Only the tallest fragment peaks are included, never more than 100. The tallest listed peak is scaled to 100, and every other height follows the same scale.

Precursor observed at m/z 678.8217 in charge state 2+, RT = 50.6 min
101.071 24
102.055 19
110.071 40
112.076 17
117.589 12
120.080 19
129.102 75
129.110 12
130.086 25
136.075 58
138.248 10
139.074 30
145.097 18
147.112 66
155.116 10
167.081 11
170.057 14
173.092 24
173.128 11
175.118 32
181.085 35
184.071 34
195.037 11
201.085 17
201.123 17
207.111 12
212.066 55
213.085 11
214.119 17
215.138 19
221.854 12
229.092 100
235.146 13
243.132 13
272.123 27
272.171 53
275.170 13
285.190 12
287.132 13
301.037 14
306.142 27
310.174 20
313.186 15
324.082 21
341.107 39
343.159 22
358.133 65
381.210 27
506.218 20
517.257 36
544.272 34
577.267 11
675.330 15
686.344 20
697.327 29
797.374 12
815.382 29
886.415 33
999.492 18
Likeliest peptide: NNELAEAAYAYK
Estimated confidence: 99%
Modified residues: none | Calculated monoisotopic mass: 1355.6357 Da | Precursor mass error: -5.1 ppm | Intensity explained: 51% | Bond coverage: 9 of 11 | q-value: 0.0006 | Source protein: Uncharacterized protein (NITMOv2_0555, A0A0K2G7P9) | Protein positions: 218-229 | Taxon: Nitrospira moscoviensis | Observed mass: 1355.629 Da
Annotated peaks: 102.055 imm. E; 129.102 y1-H2O; 130.086 y1-NH3; 136.075 imm. Y; 147.112 y1; 212.066 b2-NH3; 229.092 b2; 272.123 int(AEA); 306.142 int(AAY); 310.174 y2; 341.107 b3-NH3; 343.159 int(AEAA); 358.133 b3; 381.210 y3; 544.272 y4; 686.344 y6; 797.374 y7-H2O; 815.382 y7; 886.415 y8; 999.492 y9

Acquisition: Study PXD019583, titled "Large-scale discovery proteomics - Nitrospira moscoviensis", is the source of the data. Taxonomy: Nitrospira moscoviensis. Protein cleavage by trypsin. Instrument = Q Exactive.